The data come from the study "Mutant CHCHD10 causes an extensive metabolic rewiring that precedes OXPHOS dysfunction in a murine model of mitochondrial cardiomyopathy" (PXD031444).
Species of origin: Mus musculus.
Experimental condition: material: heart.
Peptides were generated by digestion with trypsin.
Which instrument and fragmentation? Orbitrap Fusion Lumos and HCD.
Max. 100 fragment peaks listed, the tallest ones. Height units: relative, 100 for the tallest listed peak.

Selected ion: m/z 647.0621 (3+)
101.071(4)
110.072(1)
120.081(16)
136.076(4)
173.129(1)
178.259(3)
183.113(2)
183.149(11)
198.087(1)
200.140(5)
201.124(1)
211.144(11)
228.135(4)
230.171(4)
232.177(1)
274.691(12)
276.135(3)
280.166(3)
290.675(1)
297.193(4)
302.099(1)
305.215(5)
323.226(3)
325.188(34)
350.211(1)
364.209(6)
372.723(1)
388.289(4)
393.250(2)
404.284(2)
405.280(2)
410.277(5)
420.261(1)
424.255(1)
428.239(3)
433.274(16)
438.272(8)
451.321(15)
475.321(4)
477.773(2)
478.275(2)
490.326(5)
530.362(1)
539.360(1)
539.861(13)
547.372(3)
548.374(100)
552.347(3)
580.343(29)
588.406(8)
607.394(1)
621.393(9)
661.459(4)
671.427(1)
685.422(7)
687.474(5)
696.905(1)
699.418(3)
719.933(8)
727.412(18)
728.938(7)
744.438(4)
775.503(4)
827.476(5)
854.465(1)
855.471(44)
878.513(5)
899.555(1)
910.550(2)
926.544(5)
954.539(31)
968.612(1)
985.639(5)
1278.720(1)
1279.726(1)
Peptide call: [TMTpro]-QFFQVPLNIPK[TMTpro]
Assignment confidence: almost certain, 99%
PTMs: a TMTpro tag on the N-terminus and a TMTpro tag on K11 | Calculated mass: 1938.1588 Da | Intensity explained: 73% | Bond coverage: 9 of 10 | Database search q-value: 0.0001 | From protein: Glutathione S-transferase kappa 1 (Gstk1, Q9DCM2) | Position in protein: 75-85 | Observed mass: 1938.164 Da
Peaks accounted for:
| m/z | ion |
|---|---|
| 548.374 | y2 |
| 855.471 | b4 |
| 325.188 | int QVP |
| 954.539 | b5 |
| 580.343 | b2 |
| 727.412 | b3 |
| 120.081 | imm F |
| 433.274 | b1 |
| 451.321 | y1 |
| 274.691 | y2^2 |
| 211.144 | int PL |
| 183.149 | int PL-CO |
| 438.272 | int QVPL |
| 827.476 | a4 |
| 926.544 | a5 |
| 985.639 | y6 |
| 305.215 | tag ion |
| 200.140 | int QV-CO |
| 661.459 | y3 |
| 775.503 | y4 |
| 228.135 | int QV |
| 101.071 | imm Q |
| 699.418 | a3 |
| 276.135 | int FQ |
| 552.347 | a2 |
| 405.280 | a1 |
| 1279.726 | b8+i |
| 424.255 | int VPLN |
| 968.612 | y6-NH3 |
| 1278.720 | b8 |
| 530.362 | y2-H2O |